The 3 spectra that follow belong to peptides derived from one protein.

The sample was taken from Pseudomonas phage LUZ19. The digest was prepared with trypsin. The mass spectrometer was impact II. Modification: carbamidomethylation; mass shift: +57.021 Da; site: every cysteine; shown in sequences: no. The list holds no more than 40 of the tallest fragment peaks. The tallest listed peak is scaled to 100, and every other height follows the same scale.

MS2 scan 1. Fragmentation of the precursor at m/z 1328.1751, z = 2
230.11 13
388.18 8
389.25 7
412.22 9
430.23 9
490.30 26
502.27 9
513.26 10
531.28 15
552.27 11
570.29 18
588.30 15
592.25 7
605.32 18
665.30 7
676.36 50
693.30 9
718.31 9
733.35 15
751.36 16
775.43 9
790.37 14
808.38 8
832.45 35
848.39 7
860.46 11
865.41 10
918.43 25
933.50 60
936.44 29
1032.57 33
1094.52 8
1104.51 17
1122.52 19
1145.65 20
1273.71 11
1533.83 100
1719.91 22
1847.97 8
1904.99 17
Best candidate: SLTQTGYGGAWPYQLVTGVADTTLR
Estimated probability: 99%
Other candidates: n/a
Labelled peaks:
389.25  y3
490.30  y4
605.32  y5
676.36  y6
775.43  y7
832.45  y8
933.50  y9
1032.57  y10
1145.65  y11
1273.71  y12
1533.83  y14
1719.91  y15
860.46  y15++
1847.97  y17
1904.99  y18
430.23  b4
531.28  b5
588.30  b6
751.36  b7
808.38  b8
865.41  b9
936.44  b10
1122.52  b11
412.22  b4-H2O
513.26  b5-H2O
570.29  b6-H2O
733.35  b7-H2O
790.37  b8-H2O
848.39  b9-NH3
918.43  b10-H2O
1104.51  b11-H2O
1094.52  a11
502.27  PYQL internal

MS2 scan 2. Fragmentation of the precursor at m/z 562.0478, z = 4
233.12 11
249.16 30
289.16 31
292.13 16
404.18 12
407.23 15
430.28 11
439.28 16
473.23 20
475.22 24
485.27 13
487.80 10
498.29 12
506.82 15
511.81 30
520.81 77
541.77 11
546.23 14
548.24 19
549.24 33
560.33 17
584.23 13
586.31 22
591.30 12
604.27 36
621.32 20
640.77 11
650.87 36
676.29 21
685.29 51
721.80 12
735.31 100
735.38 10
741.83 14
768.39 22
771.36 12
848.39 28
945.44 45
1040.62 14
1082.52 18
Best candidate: RPKPILATYPYPIMEADNR
Estimated probability: 99%
Other candidates: n/a
Labelled peaks:
289.16  y2
404.18  y3
475.22  y4
604.27  y5
735.31  y6
848.39  y7
945.44  y8
473.23  y8++
439.28  b8++
1040.62  b9
520.81  b9++
650.87  b11++
430.28  b8-H2O++
511.81  b9-H2O++
560.33  b10-H2O++
Probable second peptide in the scan: KADAVTLDGGMVFEAGRDPYK/4 at m/z 560.78, with y3 407.23, b5 485.27, b6 586.31, y6 735.38, y9 1082.52

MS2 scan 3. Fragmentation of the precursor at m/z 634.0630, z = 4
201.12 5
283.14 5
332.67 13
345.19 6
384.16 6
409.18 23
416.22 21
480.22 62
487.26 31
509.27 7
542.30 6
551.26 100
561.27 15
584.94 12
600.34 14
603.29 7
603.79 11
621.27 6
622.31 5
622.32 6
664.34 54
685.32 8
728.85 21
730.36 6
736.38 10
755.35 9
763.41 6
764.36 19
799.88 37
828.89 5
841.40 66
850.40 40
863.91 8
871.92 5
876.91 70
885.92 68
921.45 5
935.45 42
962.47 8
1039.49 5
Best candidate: EVRPEDTLEHYSAATAVLAASM(ox)R
Estimated probability: 99%
Other candidates: n/a
Labelled peaks:
409.18  y3
480.22  y4
551.26  y5
664.34  y6
332.67  y6++
763.41  y7
603.79  b10++
685.32  b11++
728.85  b12++
764.36  b13++
799.88  b14++
850.40  b15++
885.92  b16++
935.45  b17++
345.19  y3-CH4SO
416.22  y4-CH4SO
487.26  y5-CH4SO
600.34  y6-CH4SO
755.35  b13-H2O++
841.40  b15-H2O++
876.91  b16-H2O++

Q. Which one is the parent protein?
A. Tail fibre protein (gp39, A9J7C8).

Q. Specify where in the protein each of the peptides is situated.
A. RPKPILATYPYPIMEADNR (15-33), EVRPEDTLEHYSAATAVLAASMR (51-73), SLTQTGYGGAWPYQLVTGVADTTLR (74-98).

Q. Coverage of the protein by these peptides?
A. Of the 152 residues in the protein, the peptides cover 67, or 44%.